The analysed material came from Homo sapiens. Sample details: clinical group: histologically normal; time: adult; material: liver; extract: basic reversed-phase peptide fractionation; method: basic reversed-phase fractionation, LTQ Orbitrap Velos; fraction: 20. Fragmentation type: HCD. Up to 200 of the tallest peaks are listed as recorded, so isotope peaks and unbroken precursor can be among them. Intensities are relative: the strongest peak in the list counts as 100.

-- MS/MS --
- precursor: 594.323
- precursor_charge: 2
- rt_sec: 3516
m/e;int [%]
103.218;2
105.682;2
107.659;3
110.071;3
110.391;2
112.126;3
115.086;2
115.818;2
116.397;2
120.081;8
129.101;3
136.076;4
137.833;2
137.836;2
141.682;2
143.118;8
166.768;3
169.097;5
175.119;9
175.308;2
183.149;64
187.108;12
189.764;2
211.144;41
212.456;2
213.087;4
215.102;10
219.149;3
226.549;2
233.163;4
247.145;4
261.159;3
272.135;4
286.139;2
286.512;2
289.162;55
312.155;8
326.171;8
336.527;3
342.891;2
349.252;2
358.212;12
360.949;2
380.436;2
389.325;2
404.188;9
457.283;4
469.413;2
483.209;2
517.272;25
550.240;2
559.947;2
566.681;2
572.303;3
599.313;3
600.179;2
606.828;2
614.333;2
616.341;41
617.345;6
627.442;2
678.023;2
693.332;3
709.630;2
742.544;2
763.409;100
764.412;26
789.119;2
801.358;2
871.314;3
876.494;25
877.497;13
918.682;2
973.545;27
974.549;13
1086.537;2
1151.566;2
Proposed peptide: VDPLFVLDNR (confidence 0.99)
Modifications: none; Cleavages seen: 8 of 9; Protein: Long-chain fatty acid transport protein 5 (SLC27A5, Q9Y2P5); Residues: 659-668; Residues the ladder does not order: V1-D2
Identified fragments:
- 175.119: y1
- 289.162: y2
- 404.188: y3
- 517.272: y4
- 616.341: y5
- 763.409: y6
- 876.494: y7
- 973.545: y8
- 215.102: b2
- 312.155: b3
- 572.303: b5
- 272.135: y2-NH3
- 599.313: y5-NH3
- 187.108: a2
- 183.149: internal PL-CO
- 211.144: internal PL
- 213.087: internal DP
- 219.149: internal FV-CO
- 233.163: internal LF-CO
- 247.145: internal FV
- 261.159: internal LF
- 326.171: internal DPL
- 358.212: internal PLF
- 457.283: internal PLFV
- 120.081: immonium F
- 617.345: y5 isotope
- 764.412: y6 isotope
- 877.497: y7 isotope
- 974.549: y8 isotope